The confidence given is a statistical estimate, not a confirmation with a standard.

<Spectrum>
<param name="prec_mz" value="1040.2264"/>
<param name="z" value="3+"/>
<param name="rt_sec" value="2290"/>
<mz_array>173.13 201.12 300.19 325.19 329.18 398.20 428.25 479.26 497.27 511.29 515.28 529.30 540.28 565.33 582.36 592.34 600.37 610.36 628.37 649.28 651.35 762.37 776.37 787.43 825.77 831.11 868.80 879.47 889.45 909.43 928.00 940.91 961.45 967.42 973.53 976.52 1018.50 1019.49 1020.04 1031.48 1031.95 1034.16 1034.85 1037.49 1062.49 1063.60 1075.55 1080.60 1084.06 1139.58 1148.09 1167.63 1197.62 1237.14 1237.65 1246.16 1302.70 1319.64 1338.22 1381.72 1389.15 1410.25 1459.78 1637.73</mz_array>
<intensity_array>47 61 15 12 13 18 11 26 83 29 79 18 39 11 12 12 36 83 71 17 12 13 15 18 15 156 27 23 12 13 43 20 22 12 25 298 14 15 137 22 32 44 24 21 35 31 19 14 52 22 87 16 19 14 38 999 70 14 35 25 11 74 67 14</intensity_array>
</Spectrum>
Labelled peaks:
- 1063.60: y9
- 787.43: y14++
- 879.47: y16++
- 928.00: y17++
- 976.52: y18++
- 1020.04: y19++
- 1084.06: y20++
- 1148.09: y21++
- 1197.62: y22++
- 1246.16: y23++
- 1302.70: y24++
- 1338.22: y25++
- 1381.72: y26++
- 1410.25: y27++
- 1459.78: y28++
- 973.53: y28+++
- 201.12: b2
- 300.19: b3
- 515.28: b6
- 628.37: b7
- 1080.60: b11
- 1167.63: b12
- 1075.55: y20-NH3++
- 1139.58: y21-NH3++
- 1237.14: y23-H2O++
- 1237.65: y23-NH3++
- 497.27: b6-H2O
- 610.36: b7-H2O
- 173.13: a2
- 600.37: a7
- 325.19: int(PVQ)
- 329.18: int(GSAI)
- 540.28: int(PVQQS)
Best hit: TVVGSAIPVQQSPPPSPAQVDTLQARYVGR 99%
PTMs: none; Chemical formula: C137H224N40O43; Error: +0.1 ppm; Share of listed intensity explained: 79%; Cleavages seen: 15 of 29

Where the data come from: Sample conditions: run type: standard. The data were collected using HCD fragmentation. Origin: chemical peptide synthesis.